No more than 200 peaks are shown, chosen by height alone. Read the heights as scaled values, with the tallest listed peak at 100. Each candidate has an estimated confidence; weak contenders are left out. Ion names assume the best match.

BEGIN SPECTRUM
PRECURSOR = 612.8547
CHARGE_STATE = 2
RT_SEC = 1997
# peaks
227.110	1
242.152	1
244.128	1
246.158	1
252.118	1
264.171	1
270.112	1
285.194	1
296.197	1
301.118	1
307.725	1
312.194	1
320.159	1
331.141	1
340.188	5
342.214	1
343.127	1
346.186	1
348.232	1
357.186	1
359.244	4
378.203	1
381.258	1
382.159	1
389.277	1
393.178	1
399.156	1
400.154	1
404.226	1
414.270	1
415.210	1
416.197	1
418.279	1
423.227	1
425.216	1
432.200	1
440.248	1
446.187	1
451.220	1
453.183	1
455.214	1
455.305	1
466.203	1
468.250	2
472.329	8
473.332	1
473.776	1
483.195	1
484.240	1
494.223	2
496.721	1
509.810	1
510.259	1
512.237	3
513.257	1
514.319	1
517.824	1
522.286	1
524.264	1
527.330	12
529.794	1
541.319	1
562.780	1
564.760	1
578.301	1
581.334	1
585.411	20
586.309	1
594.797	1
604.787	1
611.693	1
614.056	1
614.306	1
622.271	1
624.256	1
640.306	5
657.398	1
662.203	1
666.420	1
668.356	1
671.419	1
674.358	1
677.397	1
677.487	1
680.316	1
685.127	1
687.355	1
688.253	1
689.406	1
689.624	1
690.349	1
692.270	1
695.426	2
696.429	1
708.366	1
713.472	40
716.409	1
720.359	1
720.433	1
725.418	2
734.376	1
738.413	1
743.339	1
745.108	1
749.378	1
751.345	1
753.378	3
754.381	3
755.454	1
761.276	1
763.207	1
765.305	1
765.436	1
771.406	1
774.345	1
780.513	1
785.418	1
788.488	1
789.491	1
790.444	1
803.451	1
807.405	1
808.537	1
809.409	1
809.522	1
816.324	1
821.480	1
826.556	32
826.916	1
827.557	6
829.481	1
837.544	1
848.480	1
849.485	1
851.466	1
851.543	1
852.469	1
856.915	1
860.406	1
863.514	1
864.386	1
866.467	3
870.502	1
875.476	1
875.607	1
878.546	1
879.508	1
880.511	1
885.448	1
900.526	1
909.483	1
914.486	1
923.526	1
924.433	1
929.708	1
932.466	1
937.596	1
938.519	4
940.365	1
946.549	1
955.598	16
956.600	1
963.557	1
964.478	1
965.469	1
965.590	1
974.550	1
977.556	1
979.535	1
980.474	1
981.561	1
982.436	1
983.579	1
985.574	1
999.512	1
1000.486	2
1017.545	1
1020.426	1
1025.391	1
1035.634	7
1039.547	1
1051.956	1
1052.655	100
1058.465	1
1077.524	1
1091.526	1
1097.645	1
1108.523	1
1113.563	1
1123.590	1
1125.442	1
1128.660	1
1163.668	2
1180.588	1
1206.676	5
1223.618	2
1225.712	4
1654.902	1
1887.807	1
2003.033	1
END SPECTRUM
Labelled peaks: 246.158 is y2 +AR, 359.244 is y3 +L, 472.329 is y4 +L, 585.411 is y5 +L, 713.472 is y6 +Q, 826.556 is y7 +L, 955.598 is y8 +E, 1052.655 is y9 +P, 270.112 is b3 +GDP, 399.156 is b4 +E, 512.237 is b5 +L, 640.306 is b6 +Q, 753.378 is b7 +L, 866.467 is b8 +L, 979.535 is b9 +L, 342.214 is y3-17, 455.305 is y4-17, 809.522 is y7-17, 937.596 is y8-18, 1035.634 is y9-17, 517.824 is y9-18^2, 494.223 is b5-18, 484.240 is a5, 242.152 is int(LQ), 340.188 is int(PEL), 455.214 is int(DPEL), 468.250 is int(PELQ), 581.334 is int(PELQL), 473.332 is y4 isotope, 754.381 is b7 isotope, 827.557 is y7 isotope, 956.600 is y8 isotope
Potential peptides:
* GDPELQLLLAR, 99%
Monoisotopic mass: 1223.6874 Da
Precursor mass error: +6.1 ppm
Intensity explained: 68%
Observed mass: 1223.695 Da

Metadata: Sample species: Phytophthora nicotianae. Sample conditions: material: zoospore flagella membrane fraction; time: zoospore stage; medium: V8 liquid medium, then 2% water agar for 7 days, zoospores released in water; extract: membrane-enriched (Mem-PER), SDS-PAGE gel band in-gel tryptic digest. Digestion protease: trypsin. These spectra were measured on timsTOF Pro.